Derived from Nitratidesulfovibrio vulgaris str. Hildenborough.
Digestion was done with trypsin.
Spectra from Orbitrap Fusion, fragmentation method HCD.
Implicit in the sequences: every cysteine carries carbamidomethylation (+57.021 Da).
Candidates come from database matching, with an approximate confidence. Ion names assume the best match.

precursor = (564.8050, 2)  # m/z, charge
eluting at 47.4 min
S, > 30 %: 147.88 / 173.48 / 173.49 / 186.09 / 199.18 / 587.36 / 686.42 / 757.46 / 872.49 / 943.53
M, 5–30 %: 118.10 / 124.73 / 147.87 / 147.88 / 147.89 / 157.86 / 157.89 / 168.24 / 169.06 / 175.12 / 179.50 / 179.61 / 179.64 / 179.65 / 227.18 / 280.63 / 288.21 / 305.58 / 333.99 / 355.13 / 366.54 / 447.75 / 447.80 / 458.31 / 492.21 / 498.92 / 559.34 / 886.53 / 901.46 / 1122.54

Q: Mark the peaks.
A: 175.12 -> y1 +R | 288.21 -> y2 +L | 458.31 -> y4 +AV | 587.36 -> y5 +E | 686.42 -> y6 +V | 757.46 -> y7 +A | 872.49 -> y8 +D | 943.53 -> y9 +A | 186.09 -> b2 +AN | 169.06 -> b2-NH3 | 355.13 -> b4-NH3

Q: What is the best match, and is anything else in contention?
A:
1) ANADAVEAVLR (99%)

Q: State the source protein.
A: Precorrin-2 C20-methyltransferase (cobI, Q72ED2), residues 80 to 90.

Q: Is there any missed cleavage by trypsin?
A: Zero missed sites.

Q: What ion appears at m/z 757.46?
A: m/z 757.46 represents y7, namely the last 7 residues (AVEAVLR), charge 1+.